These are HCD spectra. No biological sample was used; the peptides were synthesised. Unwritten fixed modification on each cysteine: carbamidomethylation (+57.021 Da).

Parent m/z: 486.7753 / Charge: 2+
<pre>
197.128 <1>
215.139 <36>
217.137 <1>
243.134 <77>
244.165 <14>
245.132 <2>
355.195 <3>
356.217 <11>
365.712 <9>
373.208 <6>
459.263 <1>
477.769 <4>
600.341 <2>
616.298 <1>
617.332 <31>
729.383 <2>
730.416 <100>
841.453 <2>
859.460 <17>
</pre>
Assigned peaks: 244.17 y2 +PK, 373.21 y3 +E, 617.33 y5 +ML, 730.42 y6 +I, 365.71 y6^2, 859.46 y7 +E, 243.13 b2 +LE, 356.22 b3 +I, 600.34 b5 +ML, 729.38 b6 +E, 355.20 y3-H2O, 841.45 y7-H2O, 215.14 a2, 477.77 prec-H2O^2, 217.14 int. IM-CO, 245.13 int. IM
ID: LEIMLEPK (99%)
Modifications: none; Molecular formula: C44H77N9O13S; Precursor mass error: -0.1 ppm; Intensity explained: 99%; Bond coverage: 5 of 7; Observed mass: 971.536 Da